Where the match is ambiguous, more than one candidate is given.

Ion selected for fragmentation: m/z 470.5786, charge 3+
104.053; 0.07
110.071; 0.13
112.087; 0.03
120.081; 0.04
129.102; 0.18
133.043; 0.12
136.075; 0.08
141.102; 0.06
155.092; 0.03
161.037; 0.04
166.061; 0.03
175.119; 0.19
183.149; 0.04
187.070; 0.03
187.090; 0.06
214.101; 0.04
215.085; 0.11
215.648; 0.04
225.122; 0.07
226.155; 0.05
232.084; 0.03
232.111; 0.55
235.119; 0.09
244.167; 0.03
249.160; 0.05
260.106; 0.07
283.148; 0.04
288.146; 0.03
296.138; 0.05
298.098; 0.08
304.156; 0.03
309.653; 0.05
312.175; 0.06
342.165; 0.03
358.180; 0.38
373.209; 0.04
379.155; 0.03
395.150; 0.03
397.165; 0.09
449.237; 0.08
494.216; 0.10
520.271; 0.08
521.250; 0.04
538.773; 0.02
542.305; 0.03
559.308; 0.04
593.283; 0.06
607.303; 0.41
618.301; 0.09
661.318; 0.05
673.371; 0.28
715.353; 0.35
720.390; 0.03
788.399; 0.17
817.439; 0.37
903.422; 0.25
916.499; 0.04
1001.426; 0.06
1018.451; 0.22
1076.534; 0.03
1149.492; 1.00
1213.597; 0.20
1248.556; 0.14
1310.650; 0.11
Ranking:
  VPHC[Carbamidomethyl]VPISAHHR - very high, 99%
Modifications: carbamidomethylation on C4 | Formula: C61H96N22O15S | Calculated mass: 1408.7146 Da | Precursor mass error: -0.5 ppm | Bond coverage: 11 of 11 | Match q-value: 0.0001 | Observed mass: 1408.714 Da | Residues whose order the peaks leave open: none
Peaks accounted for: 607.303 [y5]; 817.439 [y7]; 1213.597 [y10]; 175.119 [y1]; 110.071 [immonium H]; 133.043 [immonium C(cam)]; 1310.650 [y11]; 494.216 [b4]; 397.165 [int HC[Carbamidomethyl]V]; 618.301 [b11(2+)]; 449.237 [y3]; 520.271 [y4]; 225.122 [y3(2+)]; 593.283 [b5]; 312.175 [y2]; 916.499 [y8]; 720.390 [y6]; 304.156 [y5(2+)]; 1076.534 [y9]; 288.146 [b5-H2O(2+)]; 112.087 [immonium R-NH3]; 395.150 [int PHC[Carbamidomethyl]]; 538.773 [y9(2+)]

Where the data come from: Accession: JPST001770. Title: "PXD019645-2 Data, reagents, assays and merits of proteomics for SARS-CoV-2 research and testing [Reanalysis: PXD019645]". The enzyme used for digestion was trypsin. What were the spectra measured on? Orbitrap Fusion Lumos.